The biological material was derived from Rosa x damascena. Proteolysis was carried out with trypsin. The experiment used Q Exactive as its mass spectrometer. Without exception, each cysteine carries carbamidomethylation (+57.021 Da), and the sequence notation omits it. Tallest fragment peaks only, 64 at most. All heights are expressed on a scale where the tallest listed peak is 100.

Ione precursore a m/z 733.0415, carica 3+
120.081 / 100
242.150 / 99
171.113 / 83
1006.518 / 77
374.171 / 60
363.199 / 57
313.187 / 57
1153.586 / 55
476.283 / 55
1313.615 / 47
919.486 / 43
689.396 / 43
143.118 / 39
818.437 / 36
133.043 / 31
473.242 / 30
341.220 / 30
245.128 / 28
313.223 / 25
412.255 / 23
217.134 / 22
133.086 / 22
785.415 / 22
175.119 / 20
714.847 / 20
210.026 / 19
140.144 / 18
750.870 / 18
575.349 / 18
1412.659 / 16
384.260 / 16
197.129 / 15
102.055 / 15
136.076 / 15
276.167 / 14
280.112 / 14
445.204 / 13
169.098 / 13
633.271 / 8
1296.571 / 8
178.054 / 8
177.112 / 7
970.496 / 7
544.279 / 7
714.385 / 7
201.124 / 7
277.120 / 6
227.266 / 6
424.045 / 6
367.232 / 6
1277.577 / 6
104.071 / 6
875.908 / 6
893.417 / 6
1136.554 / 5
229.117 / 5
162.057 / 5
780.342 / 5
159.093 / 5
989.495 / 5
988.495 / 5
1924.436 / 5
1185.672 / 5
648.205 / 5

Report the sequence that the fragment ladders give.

Given a precursor m/z of 733.0415 and a charge of 3+, the neutral mass equals 2196.103 Da.

We read the y series from the C-terminus, starting from water plus a proton (19.018):
y1 175.119: +156.101 = R
y2 276.167: +101.048 = T
y3 363.199: +87.032 = S
y4 476.283: +113.084 = L/I
y5 575.349: +99.066 = V
y6 689.396: +114.047 = N
y7 818.437: +129.041 = E
y8 919.486: +101.049 = T
y9 1006.518: +87.032 = S
y10 1153.586: +147.068 = F
y11 1313.615: +160.029 = C(+57.02)
Difference between MH+ and the last y ion: 883.49 = an unread stretch

The b ions, taken from the N-terminus, build up from a proton (1.007):
b2 171.113: +170.106 = possibly A + V, or G + L/I
b3 242.150: +71.037 = A
b4 341.220: +99.070 = V
b5 412.255: +71.035 = A
b ion 785.415: +373.160 = an unread stretch

Between the cleavages of b 785.415 and y 1313.615, by the precursor mass: 99.09 = V

These steps get as far as <gap 170.106>AVA<gap 373.160>VCFSTENVLSTR, leaving the gaps open. Mass does not tell L from I, so L stands for either.

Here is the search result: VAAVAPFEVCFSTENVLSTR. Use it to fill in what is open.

The gap of 170.106 is VA, calculated 170.106.
The gap of 373.160 is PFE, calculated 373.164.
Peptide mass: 2196.089 Da (calculated).

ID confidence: 99%
Marked peaks:
imm F: 120.08
b3: 242.15
b2: 171.11
y9: 1006.52
int PFE: 374.17
y3: 363.20
int AAVA: 313.19
y10: 1153.59
y4: 476.28
y11: 1313.62
y8: 919.49
y6: 689.40
a2: 143.12
y7: 818.44
imm C(cam): 133.04
int PFEV: 473.24
b4: 341.22
int PF: 245.13
a4: 313.22
b5: 412.26
int PF-CO: 217.13
b8: 785.42
y1: 175.12
y5: 575.35
a5: 384.26
imm E: 102.06
y2: 276.17
int AP: 169.10
int PFEVC: 633.27
int LS: 201.12
int FE: 277.12
y10-NH3: 1136.55
int EV: 229.12
int PFEVCF: 780.34
y9-NH3: 989.50